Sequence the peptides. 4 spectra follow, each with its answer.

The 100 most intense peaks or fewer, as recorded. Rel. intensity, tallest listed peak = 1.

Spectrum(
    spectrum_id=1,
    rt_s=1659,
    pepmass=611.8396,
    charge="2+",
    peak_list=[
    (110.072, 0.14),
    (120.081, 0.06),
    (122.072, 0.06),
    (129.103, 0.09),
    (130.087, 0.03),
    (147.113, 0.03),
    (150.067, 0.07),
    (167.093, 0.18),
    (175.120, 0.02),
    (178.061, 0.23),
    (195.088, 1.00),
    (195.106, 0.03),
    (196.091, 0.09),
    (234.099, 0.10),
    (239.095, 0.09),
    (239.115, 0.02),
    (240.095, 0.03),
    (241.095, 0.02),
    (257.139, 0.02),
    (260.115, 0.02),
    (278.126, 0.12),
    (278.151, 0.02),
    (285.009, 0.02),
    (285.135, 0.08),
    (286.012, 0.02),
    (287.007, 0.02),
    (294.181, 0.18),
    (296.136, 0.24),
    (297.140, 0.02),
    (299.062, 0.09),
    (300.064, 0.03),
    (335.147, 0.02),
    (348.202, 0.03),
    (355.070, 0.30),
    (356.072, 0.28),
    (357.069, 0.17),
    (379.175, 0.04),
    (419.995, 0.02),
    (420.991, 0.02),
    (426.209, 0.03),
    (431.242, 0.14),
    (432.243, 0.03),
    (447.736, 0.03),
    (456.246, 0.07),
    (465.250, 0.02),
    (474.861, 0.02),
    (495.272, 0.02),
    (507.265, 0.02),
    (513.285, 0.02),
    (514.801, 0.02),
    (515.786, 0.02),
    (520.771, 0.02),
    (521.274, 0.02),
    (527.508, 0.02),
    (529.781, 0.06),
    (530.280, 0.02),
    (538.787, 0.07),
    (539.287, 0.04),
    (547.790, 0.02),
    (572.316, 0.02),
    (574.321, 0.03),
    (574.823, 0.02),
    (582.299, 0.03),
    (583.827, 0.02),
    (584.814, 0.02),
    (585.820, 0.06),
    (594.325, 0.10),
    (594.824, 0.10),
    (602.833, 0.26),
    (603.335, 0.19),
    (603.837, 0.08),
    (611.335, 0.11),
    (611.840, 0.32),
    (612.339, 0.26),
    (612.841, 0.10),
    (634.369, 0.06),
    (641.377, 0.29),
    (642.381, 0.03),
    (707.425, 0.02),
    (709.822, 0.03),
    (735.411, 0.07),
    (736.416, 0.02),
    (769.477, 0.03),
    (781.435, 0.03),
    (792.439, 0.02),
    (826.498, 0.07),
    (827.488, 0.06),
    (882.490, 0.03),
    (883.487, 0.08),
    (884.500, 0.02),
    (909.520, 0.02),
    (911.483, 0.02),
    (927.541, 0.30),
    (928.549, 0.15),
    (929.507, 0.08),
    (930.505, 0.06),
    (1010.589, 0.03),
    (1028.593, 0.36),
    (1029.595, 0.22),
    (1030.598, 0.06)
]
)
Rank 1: GHTTGKPLHFK (firm, 99%)
Identified fragments: 147.113 [y1 +K], 294.181 [y2 +F], 431.242 [y3 +H], 641.377 [y5 +PL], 769.477 [y6 +K], 826.498 [y7 +G], 927.541 [y8 +T], 1028.593 [y9 +T], 514.801 [y9^2], 195.088 [b2 +GH], 296.136 [b3 +T], 582.299 [b6 +TGK], 792.439 [b8 +PL], 929.507 [b9 +H], 465.250 [b9^2], 538.787 [b10^2 +F], 129.103 [y1-18], 130.087 [y1-17], 1010.589 [y9-18], 574.321 [y10-18^2], 278.126 [b3-18], 379.175 [b4-18], 911.483 [b9-18], 456.246 [b9-18^2], 529.781 [b10-18^2], 167.093 [a2], 602.833 [parent-18^2], 611.840 [parent^2], 239.115 [HT internal], 257.139 [HF-28 internal], 285.135 [HF internal], 348.202 [PLH internal], 495.272 [PLHF internal], 110.072 [imm H], 120.081 [imm F], 196.091 [b2 isotope], 297.140 [b3 isotope], 432.243 [y3 isotope], 530.280 [b10-18^2 isotope], 539.287 [b10^2 isotope], 574.823 [y10-18^2 isotope], 603.335 [parent-18^2 isotope], 603.837 [parent-18^2 2nd isotope], 612.339 [parent^2 isotope], 612.841 [parent^2 2nd isotope], 642.381 [y5 isotope], 928.549 [y8 isotope], 930.505 [b9 isotope], 1029.595 [y9 isotope], 1030.598 [y9 2nd isotope]

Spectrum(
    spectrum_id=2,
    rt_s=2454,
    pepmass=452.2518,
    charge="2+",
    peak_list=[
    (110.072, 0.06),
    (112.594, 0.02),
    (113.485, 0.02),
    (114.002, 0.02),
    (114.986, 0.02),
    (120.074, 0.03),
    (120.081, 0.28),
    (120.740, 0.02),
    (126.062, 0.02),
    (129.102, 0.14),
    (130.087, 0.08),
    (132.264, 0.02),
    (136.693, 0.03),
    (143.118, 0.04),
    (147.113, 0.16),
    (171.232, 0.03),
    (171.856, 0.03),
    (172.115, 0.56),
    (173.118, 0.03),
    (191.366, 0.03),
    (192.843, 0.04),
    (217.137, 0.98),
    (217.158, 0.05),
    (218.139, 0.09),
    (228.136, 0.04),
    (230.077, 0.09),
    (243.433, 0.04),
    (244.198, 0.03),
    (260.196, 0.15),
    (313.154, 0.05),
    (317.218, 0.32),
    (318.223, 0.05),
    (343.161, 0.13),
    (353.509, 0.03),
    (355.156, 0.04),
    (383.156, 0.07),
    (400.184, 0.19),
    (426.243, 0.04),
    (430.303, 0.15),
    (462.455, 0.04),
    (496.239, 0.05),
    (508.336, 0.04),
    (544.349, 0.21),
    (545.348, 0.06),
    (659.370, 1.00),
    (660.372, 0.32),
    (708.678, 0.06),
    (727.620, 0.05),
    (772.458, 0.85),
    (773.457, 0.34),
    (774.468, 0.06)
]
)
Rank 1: MLDNLGLK (firm, 99%)
Identified fragments: 147.113 [y1 +K], 260.196 [y2 +L], 317.218 [y3 +G], 430.303 [y4 +L], 544.349 [y5 +N], 659.370 [y6 +D], 772.458 [y7 +L], 129.102 [y1-18], 130.087 [y1-17], 217.137 [a2], 228.136 [NL internal], 230.077 [DN internal], 343.161 [LDN internal], 400.184 [DNLG internal], 218.139 [a2 isotope], 318.223 [y3 isotope], 545.348 [y5 isotope], 660.372 [y6 isotope], 773.457 [y7 isotope], 774.468 [y7 2nd isotope]

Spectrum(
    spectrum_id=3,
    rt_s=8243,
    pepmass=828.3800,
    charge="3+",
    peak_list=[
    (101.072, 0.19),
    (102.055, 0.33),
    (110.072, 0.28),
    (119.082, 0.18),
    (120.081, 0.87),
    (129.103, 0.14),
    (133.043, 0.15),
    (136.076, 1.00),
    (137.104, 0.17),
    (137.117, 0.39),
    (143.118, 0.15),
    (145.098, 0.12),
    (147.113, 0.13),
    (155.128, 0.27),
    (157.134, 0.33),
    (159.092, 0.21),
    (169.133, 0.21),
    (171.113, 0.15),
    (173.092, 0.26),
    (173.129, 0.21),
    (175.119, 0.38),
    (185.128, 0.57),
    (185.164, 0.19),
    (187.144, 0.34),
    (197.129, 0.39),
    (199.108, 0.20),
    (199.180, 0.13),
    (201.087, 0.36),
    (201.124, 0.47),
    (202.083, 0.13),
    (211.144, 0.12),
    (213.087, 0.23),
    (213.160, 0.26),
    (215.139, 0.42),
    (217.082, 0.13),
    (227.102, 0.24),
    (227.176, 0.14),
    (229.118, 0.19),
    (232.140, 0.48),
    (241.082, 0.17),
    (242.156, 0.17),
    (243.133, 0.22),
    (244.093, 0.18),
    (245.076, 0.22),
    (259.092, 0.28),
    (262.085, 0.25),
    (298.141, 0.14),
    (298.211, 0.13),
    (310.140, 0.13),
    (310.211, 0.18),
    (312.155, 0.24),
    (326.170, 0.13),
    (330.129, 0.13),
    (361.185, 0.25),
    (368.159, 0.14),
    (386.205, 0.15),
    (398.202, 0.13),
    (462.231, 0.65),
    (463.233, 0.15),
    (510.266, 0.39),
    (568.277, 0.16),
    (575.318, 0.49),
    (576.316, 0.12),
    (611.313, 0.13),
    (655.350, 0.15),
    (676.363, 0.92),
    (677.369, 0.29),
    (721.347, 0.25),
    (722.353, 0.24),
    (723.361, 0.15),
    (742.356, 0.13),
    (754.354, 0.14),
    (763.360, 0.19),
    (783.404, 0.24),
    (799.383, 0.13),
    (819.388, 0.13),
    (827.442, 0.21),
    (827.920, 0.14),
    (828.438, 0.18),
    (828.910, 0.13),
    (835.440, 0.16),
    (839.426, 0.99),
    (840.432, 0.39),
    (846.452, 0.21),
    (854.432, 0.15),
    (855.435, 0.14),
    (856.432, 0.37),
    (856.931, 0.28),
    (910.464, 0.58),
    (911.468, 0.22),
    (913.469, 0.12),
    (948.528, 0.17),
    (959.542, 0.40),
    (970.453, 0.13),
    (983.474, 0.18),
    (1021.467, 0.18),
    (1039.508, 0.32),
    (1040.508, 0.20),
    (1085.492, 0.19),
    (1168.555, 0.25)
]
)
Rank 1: ALSNPTAQAEC[+57.0215]TAEEAYTLTEGR (firm, 99%)
Identified fragments: 175.119 [y1 +R], 232.140 [y2 +G], 361.185 [y3 +E], 462.231 [y4 +T], 575.318 [y5 +L], 676.363 [y6 +T], 839.426 [y7 +Y], 910.464 [y8 +A], 1039.508 [y9 +E], 1168.555 [y10 +E], 185.128 [b2 +AL], 386.205 [b4 +SN], 655.350 [b7 +PTA], 783.404 [b8 +Q], 854.432 [b9 +A], 983.474 [b10 +E], 157.134 [a2], 330.129 [AEE internal], 398.202 [PTAQ internal], 101.072 [imm Q], 102.055 [imm E], 133.043 [imm C(cam)], 136.076 [imm Y], 463.233 [y4 isotope], 576.316 [y5 isotope], 677.369 [y6 isotope], 840.432 [y7 isotope], 855.435 [b9 isotope], 911.468 [y8 isotope], 1040.508 [y9 isotope]

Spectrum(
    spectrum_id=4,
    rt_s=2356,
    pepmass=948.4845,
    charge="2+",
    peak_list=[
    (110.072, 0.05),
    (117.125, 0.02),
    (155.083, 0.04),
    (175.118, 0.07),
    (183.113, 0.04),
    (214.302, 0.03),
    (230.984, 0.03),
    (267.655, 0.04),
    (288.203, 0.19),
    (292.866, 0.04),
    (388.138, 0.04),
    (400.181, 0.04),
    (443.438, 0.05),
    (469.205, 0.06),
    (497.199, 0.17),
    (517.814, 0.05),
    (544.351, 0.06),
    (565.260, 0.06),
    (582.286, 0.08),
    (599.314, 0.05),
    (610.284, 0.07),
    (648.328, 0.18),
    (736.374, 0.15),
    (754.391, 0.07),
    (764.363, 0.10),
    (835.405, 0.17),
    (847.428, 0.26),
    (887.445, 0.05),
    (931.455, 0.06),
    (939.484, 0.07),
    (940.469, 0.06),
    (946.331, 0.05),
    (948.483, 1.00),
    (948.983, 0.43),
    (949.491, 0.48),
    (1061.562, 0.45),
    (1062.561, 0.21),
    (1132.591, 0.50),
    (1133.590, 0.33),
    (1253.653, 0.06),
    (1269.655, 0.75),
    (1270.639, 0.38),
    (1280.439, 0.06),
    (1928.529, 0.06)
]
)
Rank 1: LGNDNIHALTAQGSSELR (good, 90%)
Identified fragments: 175.118 [y1 +R], 288.203 [y2 +L], 648.328 [y6], 847.428 [y8 +AQ], 1061.562 [y10 +LT], 1132.591 [y11 +A], 1269.655 [y12 +H], 400.181 [b4], 764.363 [b7 +NIH], 835.405 [b8 +A], 497.199 [b5-17], 610.284 [b6-17], 931.455 [b9-17], 736.374 [a7], 939.484 [parent-18^2], 948.483 [parent^2], 110.072 [imm H], 948.983 [parent^2 isotope], 949.491 [parent^2 2nd isotope], 1062.561 [y10 isotope], 1133.590 [y11 isotope]

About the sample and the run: Sample: Homo sapiens. Fragment ions were generated by HCD.